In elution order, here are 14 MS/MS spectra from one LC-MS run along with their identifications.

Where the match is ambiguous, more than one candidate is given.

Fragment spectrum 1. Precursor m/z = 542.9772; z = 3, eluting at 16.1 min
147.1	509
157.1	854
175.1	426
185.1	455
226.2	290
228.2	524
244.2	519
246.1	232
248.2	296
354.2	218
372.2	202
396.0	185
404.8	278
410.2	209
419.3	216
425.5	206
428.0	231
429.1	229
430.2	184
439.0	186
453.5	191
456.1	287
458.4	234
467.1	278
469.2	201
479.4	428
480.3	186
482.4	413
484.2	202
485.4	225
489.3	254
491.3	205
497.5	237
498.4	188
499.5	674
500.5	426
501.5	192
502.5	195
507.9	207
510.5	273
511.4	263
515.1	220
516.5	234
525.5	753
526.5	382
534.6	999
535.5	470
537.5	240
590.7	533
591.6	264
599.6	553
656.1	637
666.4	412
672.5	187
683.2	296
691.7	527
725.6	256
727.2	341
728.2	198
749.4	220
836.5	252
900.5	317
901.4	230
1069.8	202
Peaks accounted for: 147.1 is y1, 244.2 is y2, 372.2 is y3, 725.6 is y6, 1069.8 is y9, 599.6 is y10^2, 656.1 is y11^2, 691.7 is y12^2, 727.2 is y13^2, 175.1 is b2, 246.1 is b3, 672.5 is b7, 226.2 is y2-H2O, 482.4 is y4-H2O, 157.1 is b2-H2O, 228.2 is b3-H2O, 491.3 is b10-H2O^2
Likeliest peptide: SSAAIQNETPKKKPK
Est. probability: 99%

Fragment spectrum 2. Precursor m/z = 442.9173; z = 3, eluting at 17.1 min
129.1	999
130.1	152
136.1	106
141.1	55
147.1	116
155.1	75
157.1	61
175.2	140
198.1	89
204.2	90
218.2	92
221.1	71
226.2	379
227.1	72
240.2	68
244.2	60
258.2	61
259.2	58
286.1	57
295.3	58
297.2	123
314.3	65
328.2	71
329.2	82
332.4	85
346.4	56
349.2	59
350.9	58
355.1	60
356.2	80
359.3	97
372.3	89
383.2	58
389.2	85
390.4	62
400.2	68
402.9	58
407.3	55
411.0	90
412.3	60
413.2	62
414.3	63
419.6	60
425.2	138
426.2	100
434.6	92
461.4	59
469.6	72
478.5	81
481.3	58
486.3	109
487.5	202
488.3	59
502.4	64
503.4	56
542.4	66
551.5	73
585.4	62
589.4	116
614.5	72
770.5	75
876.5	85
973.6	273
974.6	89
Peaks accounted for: 147.1 is y1, 204.2 is y2, 332.4 is y3, 502.4 is y5, 589.4 is y6, 295.3 is y6^2, 876.5 is y9, 973.6 is y10, 487.5 is y10^2, 551.5 is y11^2, 129.1 is b2, 226.2 is b3, 413.2 is b9^2, 314.3 is y3-H2O, 478.5 is y10-H2O^2, 198.1 is a3, 974.6 is y10 13C
Likeliest peptide: GAPKPGTESGLKGK
Est. probability: 99%

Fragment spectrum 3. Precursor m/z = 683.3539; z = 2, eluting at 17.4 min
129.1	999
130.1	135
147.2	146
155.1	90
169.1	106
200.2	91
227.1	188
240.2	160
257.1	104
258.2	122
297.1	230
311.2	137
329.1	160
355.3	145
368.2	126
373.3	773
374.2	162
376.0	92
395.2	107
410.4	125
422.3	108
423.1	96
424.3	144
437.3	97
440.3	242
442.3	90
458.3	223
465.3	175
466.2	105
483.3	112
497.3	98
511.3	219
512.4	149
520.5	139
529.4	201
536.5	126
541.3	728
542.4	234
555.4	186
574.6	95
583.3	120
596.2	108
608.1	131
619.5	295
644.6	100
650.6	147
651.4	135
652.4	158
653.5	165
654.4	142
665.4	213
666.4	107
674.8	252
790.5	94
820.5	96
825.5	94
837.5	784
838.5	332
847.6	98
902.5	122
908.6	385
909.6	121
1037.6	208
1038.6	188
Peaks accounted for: 147.2 is y1, 373.3 is y3, 541.3 is y5, 837.5 is y8, 908.6 is y9, 1037.6 is y10, 329.1 is b3, 458.3 is b4, 529.4 is b5, 825.5 is b8, 129.1 is y1-H2O, 258.2 is y2-H2O, 355.3 is y3-H2O, 652.4 is y6-NH3, 820.5 is y8-NH3, 311.2 is b3-H2O, 440.3 is b4-H2O, 511.3 is b5-H2O, 374.2 is y3 13C, 542.4 is y5 13C, 838.5 is y8 13C, 909.6 is y9 13C
Likeliest peptide: EAKEAPAQPAPEK
Est. probability: 99%

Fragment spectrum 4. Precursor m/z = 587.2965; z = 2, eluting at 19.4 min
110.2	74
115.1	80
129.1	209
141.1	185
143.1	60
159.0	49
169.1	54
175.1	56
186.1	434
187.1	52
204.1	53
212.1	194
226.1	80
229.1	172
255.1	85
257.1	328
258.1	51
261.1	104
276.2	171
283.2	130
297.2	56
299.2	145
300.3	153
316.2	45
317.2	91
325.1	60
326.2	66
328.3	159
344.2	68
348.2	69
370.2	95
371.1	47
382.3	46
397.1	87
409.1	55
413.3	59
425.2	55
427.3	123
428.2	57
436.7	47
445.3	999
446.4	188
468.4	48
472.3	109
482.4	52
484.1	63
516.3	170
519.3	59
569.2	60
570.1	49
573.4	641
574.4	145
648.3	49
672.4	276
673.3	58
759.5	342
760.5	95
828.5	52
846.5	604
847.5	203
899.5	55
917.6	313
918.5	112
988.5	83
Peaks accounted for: 204.1 is y2, 261.1 is y3, 348.2 is y4, 445.3 is y5, 516.3 is y6, 573.4 is y7, 672.4 is y8, 759.5 is y9, 846.5 is y10, 917.6 is y11, 988.5 is y12, 115.1 is b2, 186.1 is b3, 257.1 is b4, 328.3 is b5, 129.1 is y1-H2O, 427.3 is y5-H2O, 828.5 is y10-H2O, 899.5 is y11-H2O, 169.1 is b3-NH3, 397.1 is b6-H2O, 229.1 is a4, 300.3 is a5, 446.4 is y5 13C, 574.4 is y7 13C, 673.3 is y8 13C, 760.5 is y9 13C, 847.5 is y10 13C, 918.5 is y11 13C
Likeliest peptide: GGAAASSVGAPSGGK
Est. probability: 99%

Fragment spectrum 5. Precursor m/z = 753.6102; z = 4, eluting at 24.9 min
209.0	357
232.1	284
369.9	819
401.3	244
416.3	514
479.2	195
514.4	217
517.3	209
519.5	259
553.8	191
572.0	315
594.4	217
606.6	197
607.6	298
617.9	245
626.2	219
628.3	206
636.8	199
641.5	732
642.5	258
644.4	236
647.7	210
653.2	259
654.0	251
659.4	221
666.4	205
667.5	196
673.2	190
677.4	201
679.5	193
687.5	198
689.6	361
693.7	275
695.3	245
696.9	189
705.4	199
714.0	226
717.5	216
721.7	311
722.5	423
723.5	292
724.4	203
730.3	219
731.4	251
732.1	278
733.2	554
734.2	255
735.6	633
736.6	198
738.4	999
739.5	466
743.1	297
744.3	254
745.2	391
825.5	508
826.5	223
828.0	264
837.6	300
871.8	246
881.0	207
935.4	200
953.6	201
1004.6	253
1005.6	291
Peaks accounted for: 416.3 is y4, 641.5 is y6, 738.4 is y7, 369.9 is y7^2, 825.5 is y8, 953.6 is y9, 401.3 is b5, 514.4 is b6, 594.4 is b7-NH3, 642.5 is y6 13C, 739.5 is y7 13C, 826.5 is y8 13C
Likeliest peptide: GSQGAIPPPDKAQHNDSEQTQSPPQPGSR
Est. probability: 90%

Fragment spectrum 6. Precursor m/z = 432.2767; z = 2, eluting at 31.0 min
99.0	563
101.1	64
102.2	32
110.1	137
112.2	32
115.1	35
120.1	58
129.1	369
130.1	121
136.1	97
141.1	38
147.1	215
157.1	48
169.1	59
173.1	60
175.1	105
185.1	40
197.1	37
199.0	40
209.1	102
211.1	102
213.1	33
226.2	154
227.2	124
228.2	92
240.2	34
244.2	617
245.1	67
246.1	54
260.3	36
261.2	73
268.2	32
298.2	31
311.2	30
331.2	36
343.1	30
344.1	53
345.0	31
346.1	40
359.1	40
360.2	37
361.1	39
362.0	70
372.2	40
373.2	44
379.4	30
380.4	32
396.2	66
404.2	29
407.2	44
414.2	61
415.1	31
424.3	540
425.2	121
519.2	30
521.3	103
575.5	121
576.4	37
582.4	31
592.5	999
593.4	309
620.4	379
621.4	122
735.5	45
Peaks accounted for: 147.1 is y1, 244.2 is y2, 311.2 is b3, 424.3 is b4, 521.3 is b5, 620.4 is b6, 226.2 is y2-H2O, 197.1 is b2-NH3, 407.2 is b4-NH3, 129.1 is a1, 396.2 is a4, 425.2 is b4 13C, 621.4 is b6 13C
Likeliest peptide: RGPLPVPK
Est. probability: 95%

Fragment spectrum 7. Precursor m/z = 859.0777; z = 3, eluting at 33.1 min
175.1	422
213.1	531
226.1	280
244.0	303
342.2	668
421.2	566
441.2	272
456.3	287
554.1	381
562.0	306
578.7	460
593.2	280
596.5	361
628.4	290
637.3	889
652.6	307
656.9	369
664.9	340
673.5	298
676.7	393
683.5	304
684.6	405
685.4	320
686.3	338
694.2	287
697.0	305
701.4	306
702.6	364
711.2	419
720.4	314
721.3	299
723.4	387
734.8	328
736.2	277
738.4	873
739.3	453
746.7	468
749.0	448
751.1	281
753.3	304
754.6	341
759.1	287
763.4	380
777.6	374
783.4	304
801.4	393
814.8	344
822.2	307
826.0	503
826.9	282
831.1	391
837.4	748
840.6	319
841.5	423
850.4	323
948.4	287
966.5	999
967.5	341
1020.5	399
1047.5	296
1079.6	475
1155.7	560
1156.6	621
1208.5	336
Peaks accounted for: 421.2 is y3, 637.3 is y5, 738.4 is y6, 837.4 is y7, 966.5 is y8, 1079.6 is y9, 1208.5 is y10, 711.2 is y12^2, 441.2 is b4, 683.5 is b6, 1155.7 is b11, 578.7 is b11^2, 684.6 is b13^2, 749.0 is b14^2, 948.4 is y8-H2O, 759.1 is y13-H2O^2, 739.3 is y6 13C, 967.5 is y8 13C
Likeliest peptide: LKKAIEDEGGNPDEIEVTSEC(+57.02)NK
Est. probability: 99%

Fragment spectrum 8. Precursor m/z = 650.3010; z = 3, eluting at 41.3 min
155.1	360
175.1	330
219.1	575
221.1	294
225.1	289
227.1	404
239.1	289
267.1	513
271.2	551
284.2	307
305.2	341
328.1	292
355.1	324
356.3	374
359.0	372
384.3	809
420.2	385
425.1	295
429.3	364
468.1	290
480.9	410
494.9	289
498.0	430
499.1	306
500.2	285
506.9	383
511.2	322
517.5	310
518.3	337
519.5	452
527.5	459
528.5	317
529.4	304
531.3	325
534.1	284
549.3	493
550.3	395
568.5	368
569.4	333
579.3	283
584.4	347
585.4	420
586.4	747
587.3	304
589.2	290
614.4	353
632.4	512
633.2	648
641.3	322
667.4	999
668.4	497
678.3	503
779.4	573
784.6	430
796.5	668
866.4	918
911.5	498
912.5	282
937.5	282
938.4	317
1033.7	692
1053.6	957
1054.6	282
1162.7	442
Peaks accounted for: 305.2 is y3, 420.2 is y4, 549.3 is y5, 678.3 is y6, 779.4 is y7, 866.4 is y8, 937.5 is y9, 271.2 is b2, 384.3 is b3, 667.4 is b5, 796.5 is b6, 911.5 is b7, 506.9 is b8^2, 356.3 is a3, 425.1 is y8-NH3^2 or y8-H2O^2, 668.4 is b5 13C, 912.5 is b7 13C
Likeliest peptide: NRLPWEDTASTEEDASK
Est. probability: 99%

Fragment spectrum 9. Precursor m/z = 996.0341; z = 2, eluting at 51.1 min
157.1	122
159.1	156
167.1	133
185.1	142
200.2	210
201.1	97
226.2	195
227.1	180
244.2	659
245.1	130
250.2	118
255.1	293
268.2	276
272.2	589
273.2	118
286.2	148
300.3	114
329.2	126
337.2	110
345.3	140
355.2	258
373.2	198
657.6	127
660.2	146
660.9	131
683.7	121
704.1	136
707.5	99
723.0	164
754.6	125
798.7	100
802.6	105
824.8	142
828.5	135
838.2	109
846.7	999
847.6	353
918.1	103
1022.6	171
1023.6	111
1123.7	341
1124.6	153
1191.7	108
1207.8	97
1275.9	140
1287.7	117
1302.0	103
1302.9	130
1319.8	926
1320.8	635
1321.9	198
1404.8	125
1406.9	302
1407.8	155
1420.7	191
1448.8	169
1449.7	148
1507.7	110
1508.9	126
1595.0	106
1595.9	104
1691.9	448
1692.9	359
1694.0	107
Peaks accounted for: 244.2 is y2, 345.3 is y3, 802.6 is y7, 1022.6 is y9, 1123.7 is y10, 1319.8 is y12, 1406.9 is y13, 704.1 is y13^2, 1507.7 is y14, 754.6 is y14^2, 1595.0 is y15, 1691.9 is y16, 846.7 is y16^2, 300.3 is b2, 723.0 is b13^2, 226.2 is y2-H2O, 272.2 is a2, 1023.6 is y9 13C, 1124.6 is y10 13C, 1320.8 is y12 13C, 1407.8 is y13 13C, 1508.9 is y14 13C, 1595.9 is y15 13C, 1692.9 is y16 13C
Likeliest peptide: WLPSTSPVTGYRVTTTPK
Est. probability: 99%

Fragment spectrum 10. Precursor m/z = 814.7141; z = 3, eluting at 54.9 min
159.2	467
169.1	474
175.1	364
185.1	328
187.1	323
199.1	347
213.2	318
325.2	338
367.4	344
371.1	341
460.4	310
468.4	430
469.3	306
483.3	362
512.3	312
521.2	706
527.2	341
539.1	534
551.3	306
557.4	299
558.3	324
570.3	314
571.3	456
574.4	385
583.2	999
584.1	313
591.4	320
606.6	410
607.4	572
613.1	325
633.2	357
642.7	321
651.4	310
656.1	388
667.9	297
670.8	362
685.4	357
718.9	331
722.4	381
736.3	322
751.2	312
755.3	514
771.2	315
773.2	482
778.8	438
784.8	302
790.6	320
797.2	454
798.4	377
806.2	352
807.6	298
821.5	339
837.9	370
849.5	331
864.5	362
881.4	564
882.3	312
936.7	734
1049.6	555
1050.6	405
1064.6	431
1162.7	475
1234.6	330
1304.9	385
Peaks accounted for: 460.4 is y4, 607.4 is y5, 722.4 is y6, 821.5 is y7, 936.7 is y8, 1049.6 is y9, 1162.7 is y10, 1304.9 is y12, 849.5 is b8, 159.2 is a2, 1050.6 is y9 13C
Likeliest peptide: VSADTC(+57.02)NTC(+57.02)EAALLDVDFNKAK
Est. probability: 90%

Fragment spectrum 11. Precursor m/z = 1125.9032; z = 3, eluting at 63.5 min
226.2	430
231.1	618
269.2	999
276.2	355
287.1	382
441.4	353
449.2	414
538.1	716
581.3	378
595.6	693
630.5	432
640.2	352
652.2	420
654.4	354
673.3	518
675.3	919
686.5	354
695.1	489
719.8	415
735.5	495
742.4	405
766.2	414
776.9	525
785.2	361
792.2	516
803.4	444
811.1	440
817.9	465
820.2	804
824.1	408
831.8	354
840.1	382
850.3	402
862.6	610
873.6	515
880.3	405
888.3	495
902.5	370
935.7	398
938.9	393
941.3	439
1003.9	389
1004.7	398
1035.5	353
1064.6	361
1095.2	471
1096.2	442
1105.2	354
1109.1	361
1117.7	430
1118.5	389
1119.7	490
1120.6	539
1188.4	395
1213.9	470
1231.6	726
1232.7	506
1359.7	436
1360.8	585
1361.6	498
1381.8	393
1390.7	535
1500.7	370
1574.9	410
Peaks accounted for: 449.2 is y3, 675.3 is y5, 902.5 is y7, 1117.7 is y9, 1231.6 is y10, 1359.7 is y11, 888.3 is y15^2, 673.3 is b5, 820.2 is b6, 1035.5 is b8, 595.6 is b10^2, 1232.7 is y10 13C
Likeliest peptide: REEEEFNTGPLSVLTQSVKNNTQVLINC(+57.02)R
Est. probability: 99%

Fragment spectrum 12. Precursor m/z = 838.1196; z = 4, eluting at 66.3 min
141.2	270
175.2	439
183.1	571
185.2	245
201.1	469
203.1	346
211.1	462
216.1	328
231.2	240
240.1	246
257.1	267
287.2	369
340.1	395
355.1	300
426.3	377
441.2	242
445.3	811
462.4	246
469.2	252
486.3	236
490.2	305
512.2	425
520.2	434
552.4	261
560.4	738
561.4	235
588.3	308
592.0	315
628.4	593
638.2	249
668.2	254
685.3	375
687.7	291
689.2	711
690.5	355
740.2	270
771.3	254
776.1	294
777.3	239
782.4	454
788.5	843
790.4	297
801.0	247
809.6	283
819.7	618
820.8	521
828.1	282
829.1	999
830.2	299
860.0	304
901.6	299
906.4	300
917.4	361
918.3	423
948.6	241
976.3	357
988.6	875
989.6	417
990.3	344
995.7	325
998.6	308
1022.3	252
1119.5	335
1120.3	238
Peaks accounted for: 175.2 is y1, 445.3 is y4, 560.4 is y5, 788.5 is y7, 917.4 is y8, 988.6 is y9, 1119.5 is y10, 790.4 is y14^2, 257.1 is b2, 628.4 is b5, 240.1 is b2-NH3, 561.4 is y5 13C, 989.6 is y9 13C, 1120.3 is y10 13C
Likeliest peptide: QQFHSKPADSDSDDDPLEAFMAEVEDQAAR
Est. probability: 90%

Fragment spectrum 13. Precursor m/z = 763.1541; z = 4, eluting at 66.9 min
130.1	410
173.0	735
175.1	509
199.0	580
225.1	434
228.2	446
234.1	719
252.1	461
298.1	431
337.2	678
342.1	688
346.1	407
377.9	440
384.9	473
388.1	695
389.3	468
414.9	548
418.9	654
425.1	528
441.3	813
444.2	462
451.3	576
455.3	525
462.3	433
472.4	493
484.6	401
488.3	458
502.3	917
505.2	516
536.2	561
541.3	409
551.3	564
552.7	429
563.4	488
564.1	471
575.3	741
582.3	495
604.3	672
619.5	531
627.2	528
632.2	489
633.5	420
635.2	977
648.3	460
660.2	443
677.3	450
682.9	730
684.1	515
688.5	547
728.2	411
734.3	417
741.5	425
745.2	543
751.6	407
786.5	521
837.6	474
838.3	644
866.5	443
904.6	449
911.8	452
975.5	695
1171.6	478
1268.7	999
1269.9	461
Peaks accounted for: 175.1 is y1, 488.3 is y4, 575.3 is y5, 688.5 is y6, 904.6 is y8, 975.5 is y9, 1171.6 is y11, 1268.7 is y12, 635.2 is b7, 728.2 is b16^2, 228.2 is y2-H2O, 234.1 is a2, 1269.9 is y12 13C
Likeliest peptide: NFSGAASTSLLGPPPGLLTPPVATDLSQNAR
Est. probability: 90%

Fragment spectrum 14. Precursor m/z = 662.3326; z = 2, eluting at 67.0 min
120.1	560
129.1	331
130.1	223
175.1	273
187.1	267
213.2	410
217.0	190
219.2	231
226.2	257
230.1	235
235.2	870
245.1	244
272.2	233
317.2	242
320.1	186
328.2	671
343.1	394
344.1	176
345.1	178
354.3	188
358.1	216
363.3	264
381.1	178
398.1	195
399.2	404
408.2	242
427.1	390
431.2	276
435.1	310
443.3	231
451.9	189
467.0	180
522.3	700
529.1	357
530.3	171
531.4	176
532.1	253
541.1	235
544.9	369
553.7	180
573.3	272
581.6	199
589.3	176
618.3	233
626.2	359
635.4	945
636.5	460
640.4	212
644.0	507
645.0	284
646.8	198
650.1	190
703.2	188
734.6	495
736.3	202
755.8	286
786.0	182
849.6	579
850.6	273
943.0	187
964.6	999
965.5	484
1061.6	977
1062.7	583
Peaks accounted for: 175.1 is y1, 522.3 is y4, 635.4 is y5, 734.6 is y6, 849.6 is y7, 964.6 is y8, 1061.6 is y9, 531.4 is y9^2, 245.1 is b2-H2O, 235.2 is a2, 120.1 is immonium F, 636.5 is y5 13C, 850.6 is y7 13C, 965.5 is y8 13C, 1062.7 is y9 13C
Likeliest peptide: DFPDDVISFIR
Est. probability: 98%

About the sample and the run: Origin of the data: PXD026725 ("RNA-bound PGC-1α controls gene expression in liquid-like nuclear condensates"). The sample was obtained from Mus musculus. For digestion, trypsin was used. Fragment tolerance: 0.5 m/z.